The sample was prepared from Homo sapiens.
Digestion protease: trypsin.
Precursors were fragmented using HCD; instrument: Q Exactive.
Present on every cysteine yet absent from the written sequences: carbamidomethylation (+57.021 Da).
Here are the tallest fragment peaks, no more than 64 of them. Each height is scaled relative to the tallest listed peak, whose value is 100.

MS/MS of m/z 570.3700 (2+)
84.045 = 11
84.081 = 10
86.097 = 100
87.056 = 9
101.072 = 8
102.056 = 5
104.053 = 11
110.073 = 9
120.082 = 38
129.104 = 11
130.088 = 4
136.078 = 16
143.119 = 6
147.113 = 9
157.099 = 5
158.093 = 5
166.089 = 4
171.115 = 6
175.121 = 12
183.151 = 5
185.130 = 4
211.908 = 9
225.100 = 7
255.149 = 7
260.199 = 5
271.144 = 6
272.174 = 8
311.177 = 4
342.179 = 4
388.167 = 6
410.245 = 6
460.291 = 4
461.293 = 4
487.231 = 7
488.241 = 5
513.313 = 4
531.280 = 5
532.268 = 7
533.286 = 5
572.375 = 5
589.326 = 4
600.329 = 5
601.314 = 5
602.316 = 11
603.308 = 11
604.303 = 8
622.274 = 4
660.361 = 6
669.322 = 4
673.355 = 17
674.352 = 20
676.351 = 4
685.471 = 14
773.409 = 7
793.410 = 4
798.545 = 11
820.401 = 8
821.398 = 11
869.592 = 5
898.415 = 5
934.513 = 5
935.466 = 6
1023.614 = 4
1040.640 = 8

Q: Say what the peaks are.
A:
147.113	y1
260.199	y2
572.375	y5
685.471	y6
798.545	y7
869.592	y8
1040.640	y10
157.099	b2
271.144	b3
342.179	b4
130.088	y1-17
1023.614	y10-17
129.104	a2
84.081	imm(K-17)
86.097	imm(L/I)
87.056	imm(N)

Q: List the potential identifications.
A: {"VGNALLNVVLK": "secure"}

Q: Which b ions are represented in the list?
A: b2, b3 and b4.

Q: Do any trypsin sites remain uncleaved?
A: There are none.

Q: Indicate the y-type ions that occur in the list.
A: y1, y2, y5, y6, y7, y8 and y10.

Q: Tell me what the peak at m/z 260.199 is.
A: The signal at m/z 260.199 corresponds to y2, namely the last 2 residues (LK), charge 1+.